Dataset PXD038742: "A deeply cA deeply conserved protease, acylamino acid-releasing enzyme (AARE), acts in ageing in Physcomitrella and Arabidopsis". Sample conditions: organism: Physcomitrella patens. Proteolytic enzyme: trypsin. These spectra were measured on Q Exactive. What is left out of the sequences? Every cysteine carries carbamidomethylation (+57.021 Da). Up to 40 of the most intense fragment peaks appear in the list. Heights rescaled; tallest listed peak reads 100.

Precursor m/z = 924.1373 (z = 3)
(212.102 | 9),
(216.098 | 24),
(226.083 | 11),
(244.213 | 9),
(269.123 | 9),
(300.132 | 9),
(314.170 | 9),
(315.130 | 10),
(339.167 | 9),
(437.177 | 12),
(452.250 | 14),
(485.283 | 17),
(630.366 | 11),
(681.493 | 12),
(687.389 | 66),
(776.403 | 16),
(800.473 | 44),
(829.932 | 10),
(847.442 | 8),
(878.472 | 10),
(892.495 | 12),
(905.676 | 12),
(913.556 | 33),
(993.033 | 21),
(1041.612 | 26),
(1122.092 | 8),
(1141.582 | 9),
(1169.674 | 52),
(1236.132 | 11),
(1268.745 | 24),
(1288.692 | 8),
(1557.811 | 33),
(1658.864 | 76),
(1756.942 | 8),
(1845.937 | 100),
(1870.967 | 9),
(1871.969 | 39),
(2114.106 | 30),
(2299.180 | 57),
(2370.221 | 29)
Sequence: GQNTAGQEINVTCEVQQLLGNNKVR, 99%
Modified residues: only the fixed ones | Formula: C113H192N38O41S | Cleavages seen: 15 of 24 | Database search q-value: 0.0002 | Source protein: ATP synthase subunit beta, chloroplastic (atpB, P80658)
Ions assigned:
(212.102 | 9) = ?,
(216.098 | 24) = internal-NT,
(226.083 | 11) = ?,
(244.213 | 9) = ?,
(269.123 | 9) = ?,
(300.132 | 9) = b3,
(314.170 | 9) = ?,
(315.130 | 10) = internal-GQE,
(339.167 | 9) = ?,
(437.177 | 12) = ?,
(452.250 | 14) = ?,
(485.283 | 17) = ?,
(630.366 | 11) = y5,
(681.493 | 12) = ?,
(687.389 | 66) = y6,
(776.403 | 16) = ?,
(800.473 | 44) = y7,
(829.932 | 10) = y14²⁺,
(847.442 | 8) = ?,
(878.472 | 10) = ?,
(892.495 | 12) = ?,
(905.676 | 12) = ?,
(913.556 | 33) = y8,
(993.033 | 21) = y17²⁺,
(1041.612 | 26) = y9,
(1122.092 | 8) = ?,
(1141.582 | 9) = y20-NH3²⁺,
(1169.674 | 52) = y10,
(1236.132 | 11) = y22²⁺,
(1268.745 | 24) = y11,
(1288.692 | 8) = ?,
(1557.811 | 33) = y13,
(1658.864 | 76) = y14,
(1756.942 | 8) = ?,
(1845.937 | 100) = ?,
(1870.967 | 9) = ?,
(1871.969 | 39) = y16,
(2114.106 | 30) = y18,
(2299.180 | 57) = y20,
(2370.221 | 29) = y21